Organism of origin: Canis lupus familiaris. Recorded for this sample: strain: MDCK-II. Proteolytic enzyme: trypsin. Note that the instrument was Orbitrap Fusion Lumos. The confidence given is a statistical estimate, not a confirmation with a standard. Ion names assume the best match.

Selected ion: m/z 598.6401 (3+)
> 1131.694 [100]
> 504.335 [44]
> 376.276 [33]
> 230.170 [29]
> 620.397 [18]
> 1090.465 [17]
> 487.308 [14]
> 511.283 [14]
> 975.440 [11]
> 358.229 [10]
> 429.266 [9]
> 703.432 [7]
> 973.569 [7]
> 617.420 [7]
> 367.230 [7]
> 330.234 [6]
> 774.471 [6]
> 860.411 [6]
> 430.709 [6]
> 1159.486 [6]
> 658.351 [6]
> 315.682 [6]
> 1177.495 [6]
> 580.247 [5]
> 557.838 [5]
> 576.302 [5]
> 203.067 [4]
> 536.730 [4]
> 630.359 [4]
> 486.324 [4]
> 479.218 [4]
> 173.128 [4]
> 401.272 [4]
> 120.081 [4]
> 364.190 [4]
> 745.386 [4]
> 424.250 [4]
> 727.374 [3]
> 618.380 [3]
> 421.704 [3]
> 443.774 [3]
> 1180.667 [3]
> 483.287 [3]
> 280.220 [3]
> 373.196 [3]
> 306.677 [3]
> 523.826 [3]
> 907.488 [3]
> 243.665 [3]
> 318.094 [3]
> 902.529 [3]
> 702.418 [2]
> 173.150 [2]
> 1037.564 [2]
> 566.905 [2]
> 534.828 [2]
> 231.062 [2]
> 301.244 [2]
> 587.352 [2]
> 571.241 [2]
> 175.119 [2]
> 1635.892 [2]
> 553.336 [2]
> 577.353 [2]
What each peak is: y2 (504.335), y1 (376.276), whole tag (230.170), b8 (1090.465), y2-NH3 (487.308), b3 (511.283), b7 (975.440), y3 (617.420), b1 (367.230), b6 (860.411), b6^2 (430.709), b9-H2O (1159.486), b4 (658.351), b9 (1177.495), b9-H2O^2 (580.247), SD internal (203.067), b8-H2O^2 (536.730), a4 (630.359), y2-H2O (486.324), b7-H2O^2 (479.218), imm F (120.081), b5-H2O^2 (364.190), b5 (745.386), b2 (424.250), b5-H2O (727.374), b6-H2O^2 (421.704), a3 (483.287), b5^2 (373.196), SDD internal (318.094), DD internal (231.062)
Top hit: (tmt)-HGSFSDDDSIQK(tmt)
Estimated confidence: 0.99
Modified residues: a TMT 6/10/11-plex tag on the N-terminus and a TMT 6/10/11-plex tag on K12; Calculated monoisotopic mass: 1792.8997 Da; Matched intensity: 53%; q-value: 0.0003; Observed mass: 1792.898 Da